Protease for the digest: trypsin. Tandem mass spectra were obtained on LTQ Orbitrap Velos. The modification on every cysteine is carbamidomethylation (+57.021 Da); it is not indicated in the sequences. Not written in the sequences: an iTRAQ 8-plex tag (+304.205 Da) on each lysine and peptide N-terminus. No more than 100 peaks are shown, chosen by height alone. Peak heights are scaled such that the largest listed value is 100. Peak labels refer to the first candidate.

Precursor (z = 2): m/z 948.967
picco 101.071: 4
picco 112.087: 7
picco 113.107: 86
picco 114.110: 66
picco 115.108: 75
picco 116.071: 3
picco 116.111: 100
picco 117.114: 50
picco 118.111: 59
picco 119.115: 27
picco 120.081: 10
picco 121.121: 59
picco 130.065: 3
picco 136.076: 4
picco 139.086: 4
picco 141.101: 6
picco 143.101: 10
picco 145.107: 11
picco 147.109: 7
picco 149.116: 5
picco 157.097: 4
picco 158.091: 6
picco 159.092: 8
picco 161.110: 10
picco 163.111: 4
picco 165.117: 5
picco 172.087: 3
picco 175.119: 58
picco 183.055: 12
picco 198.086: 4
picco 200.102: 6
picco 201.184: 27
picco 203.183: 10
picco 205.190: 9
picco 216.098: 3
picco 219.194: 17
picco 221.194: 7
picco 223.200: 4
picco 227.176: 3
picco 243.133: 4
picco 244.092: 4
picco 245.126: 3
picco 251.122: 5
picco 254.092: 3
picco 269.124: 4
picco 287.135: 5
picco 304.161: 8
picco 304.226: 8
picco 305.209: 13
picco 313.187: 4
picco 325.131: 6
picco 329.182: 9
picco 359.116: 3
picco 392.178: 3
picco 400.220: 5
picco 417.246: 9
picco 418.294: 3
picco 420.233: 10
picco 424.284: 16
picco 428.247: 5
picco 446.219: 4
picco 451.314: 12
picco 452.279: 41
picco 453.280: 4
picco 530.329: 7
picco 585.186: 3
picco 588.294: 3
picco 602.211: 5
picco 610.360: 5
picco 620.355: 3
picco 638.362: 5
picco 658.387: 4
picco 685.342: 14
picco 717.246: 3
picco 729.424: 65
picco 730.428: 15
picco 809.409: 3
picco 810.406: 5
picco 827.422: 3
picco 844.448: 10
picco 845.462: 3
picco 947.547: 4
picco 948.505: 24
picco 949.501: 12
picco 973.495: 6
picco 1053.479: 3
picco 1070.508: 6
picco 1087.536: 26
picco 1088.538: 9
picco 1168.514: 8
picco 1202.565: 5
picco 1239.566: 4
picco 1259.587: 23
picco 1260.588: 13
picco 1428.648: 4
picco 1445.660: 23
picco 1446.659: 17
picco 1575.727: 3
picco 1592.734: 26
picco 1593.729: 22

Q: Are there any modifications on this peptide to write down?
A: The answer is no.

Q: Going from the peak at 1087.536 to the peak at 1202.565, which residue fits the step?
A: Spacing 115.029 -> aspartate (D), residue mass 115.027.

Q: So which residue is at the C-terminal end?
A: That is arginine (R).

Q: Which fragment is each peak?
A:
175.119  y1 +R
304.161  y2 +E
417.246  y3 +L
530.329  y4 +L
658.387  y5 +Q
729.424  y6 +A
844.448  y7 +D
973.495  y8 +E
1087.536  y9 +N
1202.565  y10 +D
1259.587  y11 +G
1445.660  y12 +W
452.279  b1 +F
638.362  b2 +W
810.406  b4 +GD
1053.479  b6 +NE
1168.514  b7 +D
1239.566  b8 +A
158.091  y1-NH3
287.135  y2-NH3
400.220  y3-NH3
827.422  y7-NH3
1070.508  y9-NH3
1428.648  y12-NH3
620.355  b2-H2O
424.284  a1
610.360  a2
200.102  internal AQ
216.098  internal NE-CO
227.176  internal LL
243.133  internal LE
244.092  internal NE
313.187  internal AQL
101.071  imm(Q)
112.087  imm(R-NH3)
159.092  imm(W)
113.107  reporter ion
114.110  reporter ion
115.108  reporter ion
116.111  reporter ion
117.114  reporter ion
118.111  reporter ion
119.115  reporter ion
121.121  reporter ion
453.280  b1 iso1
730.428  y6 iso1
1088.538  y9 iso1
1260.588  y11 iso1
1446.659  y12 iso1

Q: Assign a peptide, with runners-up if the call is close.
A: FWGDNEDAQLLER 0.99

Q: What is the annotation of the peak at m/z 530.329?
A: The identity of the m/z 530.329 peak is y4: the last 4 residues (LLER), charge 1+.

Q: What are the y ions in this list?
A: y1, y2, y3, y4, y5, y6, y7, y8, y9, y10, y11 and y12.